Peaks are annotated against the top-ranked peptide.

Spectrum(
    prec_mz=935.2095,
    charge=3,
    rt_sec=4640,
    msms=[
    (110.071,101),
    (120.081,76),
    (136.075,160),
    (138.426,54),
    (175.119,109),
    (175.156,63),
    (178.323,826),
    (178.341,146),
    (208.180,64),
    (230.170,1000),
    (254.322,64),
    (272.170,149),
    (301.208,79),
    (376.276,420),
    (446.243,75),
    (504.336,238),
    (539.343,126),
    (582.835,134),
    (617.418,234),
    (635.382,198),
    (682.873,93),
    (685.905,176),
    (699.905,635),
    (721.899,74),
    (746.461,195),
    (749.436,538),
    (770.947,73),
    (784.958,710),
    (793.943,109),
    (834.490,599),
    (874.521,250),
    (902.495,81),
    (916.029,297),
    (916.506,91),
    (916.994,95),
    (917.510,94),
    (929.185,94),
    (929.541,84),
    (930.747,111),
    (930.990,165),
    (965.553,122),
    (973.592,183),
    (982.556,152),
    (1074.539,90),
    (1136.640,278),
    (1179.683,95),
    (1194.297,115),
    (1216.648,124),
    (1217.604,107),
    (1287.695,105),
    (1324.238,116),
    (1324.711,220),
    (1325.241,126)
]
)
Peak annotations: 376.276 [y1 +K[+229.1629]], 504.336 [y2 +Q], 617.418 [y3 +L], 746.461 [y4 +E], 874.521 [y5 +Q], 973.592 [y6 +V], 1136.640 [y7 +Y], 1179.683 [y17(2+)], 446.243 [b2 +[+229.1629]-SE], 635.382 [b8(2+)], 699.905 [b9(2+) +E], 749.436 [b10(2+) +V], 784.958 [b11(2+) +A], 834.490 [b12(2+) +V], 916.029 [b13(2+) +Y], 965.553 [b14(2+) +V], 929.541 [parent-NH3(3+)], 136.075 [immonium Y], 230.170 [tag ion]
Top hit: [+229.1629]-SELAK[+229.1629]GPQEVAVYVQELQK[+229.1629] (0.99)
Mods: a TMT 6/10/11-plex tag on the N-terminus, a TMT 6/10/11-plex tag on K5 and a TMT 6/10/11-plex tag on K19 | Monoisotopic mass: 2802.6100 Da | Intensity explained: 59% | Cleavages seen: 12 of 18 | Protein: Early endosome antigen 1 (EEA1, Q15075) | Protein positions: 274-292 | Organism: Homo sapiens

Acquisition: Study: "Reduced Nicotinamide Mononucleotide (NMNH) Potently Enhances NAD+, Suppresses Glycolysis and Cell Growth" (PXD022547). The sample was obtained from Homo sapiens. Experimental condition: material: cultured cells. Enzymatic digestion was performed using trypsin. These are HCD spectra acquired on Orbitrap Fusion Lumos.